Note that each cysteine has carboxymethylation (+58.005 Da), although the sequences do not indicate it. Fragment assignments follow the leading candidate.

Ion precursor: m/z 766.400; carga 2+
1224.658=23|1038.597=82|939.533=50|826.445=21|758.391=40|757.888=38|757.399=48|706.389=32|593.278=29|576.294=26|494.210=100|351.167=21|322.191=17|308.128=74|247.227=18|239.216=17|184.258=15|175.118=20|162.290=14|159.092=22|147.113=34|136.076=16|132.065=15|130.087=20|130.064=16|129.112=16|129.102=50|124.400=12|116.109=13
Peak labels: y1 = 147.113 | y2 = 308.128 | y3 = 494.210 | y4 = 593.278 | b8 = 826.445 | b9 = 939.533 | b10 = 1038.597 | y1-H2O = 129.102 | y1-NH3 = 130.087 | b3-H2O = 322.191 | p-H2O++ = 757.399 | p-NH3++ = 757.888 | imm W = 159.092 | p-NH3++ M+1 = 758.391
Assignment: KPNASQSLLVWCK [high, 90%]
Modified residues: only the fixed ones; Calculated mass: 1530.7864 Da; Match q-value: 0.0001; From protein: EH domain-binding protein 1 (EHBP1, Q8NDI1); Residues: 442-454; Neutral mass: 1530.785 Da; Residues whose order the peaks leave open: K1-L8

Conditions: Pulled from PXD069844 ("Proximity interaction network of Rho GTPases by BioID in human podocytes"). The sample is from Homo sapiens. Recorded for this sample: material: immortalized podocytes, streptavidin pulldown; treatment: BioID bait Rac1; genotype: nucleotide-free mutant. Peptides were generated by digestion with trypsin. The measurements were made on Orbitrap Fusion.